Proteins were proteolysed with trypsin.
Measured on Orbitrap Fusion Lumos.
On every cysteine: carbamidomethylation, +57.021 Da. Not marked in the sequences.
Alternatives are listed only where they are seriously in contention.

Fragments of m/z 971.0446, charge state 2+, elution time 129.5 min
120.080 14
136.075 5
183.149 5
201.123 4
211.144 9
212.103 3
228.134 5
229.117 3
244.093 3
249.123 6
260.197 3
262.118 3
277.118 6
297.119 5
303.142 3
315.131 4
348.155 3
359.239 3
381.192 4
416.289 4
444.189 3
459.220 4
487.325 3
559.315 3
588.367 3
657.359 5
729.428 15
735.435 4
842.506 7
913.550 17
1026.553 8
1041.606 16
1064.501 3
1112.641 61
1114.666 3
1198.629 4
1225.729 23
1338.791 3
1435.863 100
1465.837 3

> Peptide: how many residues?
It has 19 residues.

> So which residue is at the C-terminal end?
Arginine (R)

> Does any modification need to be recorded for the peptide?
Nope.

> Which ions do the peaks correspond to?
120.080 -> Imm-F, 183.149 -> int PL-CO, 211.144 -> int PL, 249.123 -> a2, 277.118 -> b2, 348.155 -> b3, 359.239 -> y3, 559.315 -> y5, 729.428 -> y7, 842.506 -> y8, 913.550 -> y9, 1041.606 -> y10, 1112.641 -> y11, 1225.729 -> y12, 1338.791 -> y13, 1435.863 -> y14

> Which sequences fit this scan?
FEAGTPLIAQAIGLAEAIR - firm